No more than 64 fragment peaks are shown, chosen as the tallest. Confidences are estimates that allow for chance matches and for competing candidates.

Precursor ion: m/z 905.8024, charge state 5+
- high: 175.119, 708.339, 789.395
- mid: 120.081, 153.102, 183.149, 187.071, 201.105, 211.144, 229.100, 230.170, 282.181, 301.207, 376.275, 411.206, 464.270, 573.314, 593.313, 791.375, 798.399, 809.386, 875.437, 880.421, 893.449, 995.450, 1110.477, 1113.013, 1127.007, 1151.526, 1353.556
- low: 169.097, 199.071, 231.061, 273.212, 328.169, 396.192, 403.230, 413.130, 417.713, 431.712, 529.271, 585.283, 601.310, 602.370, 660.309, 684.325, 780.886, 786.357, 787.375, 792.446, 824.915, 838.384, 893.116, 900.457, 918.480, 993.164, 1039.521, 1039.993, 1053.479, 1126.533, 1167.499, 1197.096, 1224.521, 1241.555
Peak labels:
175.119,y(1) +R
403.230,y(3) +LD
301.207,b(1) +[+229.1629]-A
464.270,b(2) +Y
593.313,b(3) +E
708.339,b(4) +D
809.386,b(5) +T
880.421,b(6) +A
995.450,b(7) +D
1110.477,b(8) +D
1167.499,b(9) +G
1224.521,b(10) +G
1353.556,b(11) +E
1053.479,b(18)^2
1127.007,b(19)^2 +F
529.271,y(5)-H3PO4
660.309,y(6)-H3PO4
838.384,y(15)-H3PO4^2
791.375,b(5)-H2O
273.212,a(1)
169.097,internal PA
183.149,internal PL-CO
187.071,internal AD
201.105,internal PM-CO
211.144,internal PL
229.100,internal PM
231.061,internal DD
282.181,internal APL
328.169,internal PMV
120.081,imm. F
230.170,intact tag
Sequence: [+229.1629]-AYEDTADDGGELADERPAFPMVTAPLAQPERGS[+79.9663]MGS[+79.9663]LDR
Match confidence: toss-up, 60%
Also possible: [+229.1629]-AYEDTADDGGELADERPAFPMVT[+79.9663]APLAQPERGSMGS[+79.9663]LDR [long shot, 25%]
The fragments leave the site open.
Protein: Splicing regulator ARVCF (ARVCF, O00192)
Residues: 300-338
Organism: Homo sapiens
Precursor neutral mass: 4523.976 Da

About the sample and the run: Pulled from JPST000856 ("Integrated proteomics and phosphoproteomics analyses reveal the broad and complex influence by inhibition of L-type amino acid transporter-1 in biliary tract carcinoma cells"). Species of origin: Homo sapiens. Sample conditions: strain: KKU-213; material: biliary tract cancer cells; extract: IMAC phosphopeptide enrichment. Digestion was done with trypsin. The instrument was Q Exactive.